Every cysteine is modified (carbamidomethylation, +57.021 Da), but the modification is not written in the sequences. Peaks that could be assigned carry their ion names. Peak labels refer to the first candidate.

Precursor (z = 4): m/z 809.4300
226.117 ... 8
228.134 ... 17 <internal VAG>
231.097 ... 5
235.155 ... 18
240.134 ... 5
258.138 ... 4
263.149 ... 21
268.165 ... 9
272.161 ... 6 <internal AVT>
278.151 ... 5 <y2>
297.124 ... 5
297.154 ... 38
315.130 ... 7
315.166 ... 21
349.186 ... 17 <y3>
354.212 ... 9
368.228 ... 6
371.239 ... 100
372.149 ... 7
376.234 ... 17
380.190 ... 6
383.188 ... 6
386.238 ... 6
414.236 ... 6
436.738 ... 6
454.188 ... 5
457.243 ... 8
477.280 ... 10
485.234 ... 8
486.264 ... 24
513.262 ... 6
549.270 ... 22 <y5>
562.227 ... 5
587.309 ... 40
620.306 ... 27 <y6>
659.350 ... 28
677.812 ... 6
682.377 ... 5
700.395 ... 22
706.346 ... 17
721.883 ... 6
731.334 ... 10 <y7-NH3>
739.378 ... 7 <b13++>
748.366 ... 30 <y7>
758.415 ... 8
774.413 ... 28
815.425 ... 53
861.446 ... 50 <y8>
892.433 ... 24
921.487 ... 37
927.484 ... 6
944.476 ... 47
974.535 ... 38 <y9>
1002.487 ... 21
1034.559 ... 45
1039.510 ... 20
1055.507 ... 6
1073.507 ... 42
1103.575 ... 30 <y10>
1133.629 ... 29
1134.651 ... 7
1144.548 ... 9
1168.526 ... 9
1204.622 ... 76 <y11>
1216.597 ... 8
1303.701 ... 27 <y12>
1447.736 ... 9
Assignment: TPEFKQQ(deam)LAAFSKRVAGAVTELIQAAEAMK [doubtful]; TPEFKQ(deam)QLAAFSKRVAGAVTELIQAAEAMK [doubtful]; TPEFKQQLAAFSKRVAGAVTELIQAAEAMK picked at isotope +1 [doubtful]
Neutral mass: 3233.691 Da

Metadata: Sample source (organism): Homo sapiens. Sample conditions: material: colon mucosa biopsy (sigmoid); clinical group: ulcerative colitis (non-inflamed tissue); method: nanoLC C18, Q Exactive Plus, positive DDA, label-free. Fragmentation was done with HCD.